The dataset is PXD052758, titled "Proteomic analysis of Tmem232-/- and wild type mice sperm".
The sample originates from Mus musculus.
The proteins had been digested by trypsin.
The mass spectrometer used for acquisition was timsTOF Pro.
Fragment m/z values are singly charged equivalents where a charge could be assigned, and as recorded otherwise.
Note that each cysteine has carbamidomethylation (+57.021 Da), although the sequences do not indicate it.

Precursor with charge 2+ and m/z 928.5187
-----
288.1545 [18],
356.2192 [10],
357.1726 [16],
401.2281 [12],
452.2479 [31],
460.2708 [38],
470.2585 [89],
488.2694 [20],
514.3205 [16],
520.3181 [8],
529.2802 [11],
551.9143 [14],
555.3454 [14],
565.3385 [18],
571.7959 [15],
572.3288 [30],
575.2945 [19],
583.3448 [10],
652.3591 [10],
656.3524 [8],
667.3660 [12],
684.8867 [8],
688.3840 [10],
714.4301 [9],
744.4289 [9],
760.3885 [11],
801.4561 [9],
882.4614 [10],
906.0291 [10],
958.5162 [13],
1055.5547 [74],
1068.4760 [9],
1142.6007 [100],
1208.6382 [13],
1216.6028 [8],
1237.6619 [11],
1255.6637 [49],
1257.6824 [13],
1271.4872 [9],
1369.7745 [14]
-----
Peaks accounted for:
b3+: 288.1545
b4-H2O+: 357.1726
b5-H2O+: 470.2585
b5+: 488.2694
y10++: 571.7959
y4+: 572.3288
b6-H2O+: 583.3448
y12++: 684.8867
b7+: 714.4301
b8+: 801.4561
y8+: 958.5162
y9+: 1055.5547
y10+: 1142.6007
y11-H2O+: 1237.6619
y11+: 1255.6637
Assignment: SISSLILSPLSADLFHR, 90%
Chemical formula: C84H138N22O25; Monoisotopic mass: 1855.0203 Da; Mass error: +1.3 ppm; Backbone bonds with an ion: 7 of 16; Observed mass: 1855.023 Da; Specificity: one end was not made by the enzyme; Order not fixed by the main ion series: S1-S3, S4-L5, L10-D13, L14-R17